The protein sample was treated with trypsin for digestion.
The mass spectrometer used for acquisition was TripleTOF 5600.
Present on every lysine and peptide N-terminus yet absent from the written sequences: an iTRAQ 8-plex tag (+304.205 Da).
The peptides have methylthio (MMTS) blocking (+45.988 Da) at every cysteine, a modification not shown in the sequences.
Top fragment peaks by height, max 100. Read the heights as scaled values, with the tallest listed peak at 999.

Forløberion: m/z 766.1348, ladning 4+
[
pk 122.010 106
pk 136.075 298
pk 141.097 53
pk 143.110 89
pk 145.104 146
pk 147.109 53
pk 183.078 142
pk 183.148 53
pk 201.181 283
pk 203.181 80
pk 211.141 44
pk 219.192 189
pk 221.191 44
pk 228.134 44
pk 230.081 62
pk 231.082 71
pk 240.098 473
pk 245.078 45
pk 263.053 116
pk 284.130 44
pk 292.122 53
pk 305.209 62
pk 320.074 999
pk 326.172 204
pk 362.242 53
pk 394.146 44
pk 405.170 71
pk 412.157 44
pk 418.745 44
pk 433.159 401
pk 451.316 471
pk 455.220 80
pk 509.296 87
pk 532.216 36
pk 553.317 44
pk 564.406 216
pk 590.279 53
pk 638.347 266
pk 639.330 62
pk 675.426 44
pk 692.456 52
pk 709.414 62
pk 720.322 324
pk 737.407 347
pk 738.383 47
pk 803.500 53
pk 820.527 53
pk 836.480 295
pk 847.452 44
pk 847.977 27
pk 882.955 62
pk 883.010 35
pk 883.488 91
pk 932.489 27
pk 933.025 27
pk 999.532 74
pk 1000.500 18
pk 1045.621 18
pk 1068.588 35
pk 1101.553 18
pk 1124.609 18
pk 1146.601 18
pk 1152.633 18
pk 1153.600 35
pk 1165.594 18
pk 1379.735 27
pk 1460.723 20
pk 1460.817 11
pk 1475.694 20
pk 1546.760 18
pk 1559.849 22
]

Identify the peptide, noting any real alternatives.
GFEVVYM[Oxidation]TEPIDEYCVQQLK
How sure: near certain
Lower-ranked matches: none

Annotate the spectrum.
451.316 -> y1, 737.407 -> b4, 136.075 -> imm Y, 836.480 -> b5, 638.347 -> b3, 564.406 -> y2, 326.172 -> internal PID, 509.296 -> b2, 999.532 -> b6, 305.209 -> intact tag, 709.414 -> a4, 820.527 -> y4, 803.500 -> y4-NH3, 692.456 -> y3, 675.426 -> y3-NH3, 1068.588 -> y6, 1475.694 -> y9, 1146.601 -> b7

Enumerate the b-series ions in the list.
b2, b3, b4, b5, b6 and b7.

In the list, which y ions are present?
y1, y2, y3, y4, y6 and y9.

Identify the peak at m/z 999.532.
m/z 999.532: b6, the first 6 residues (GFEVVY), charge 1+.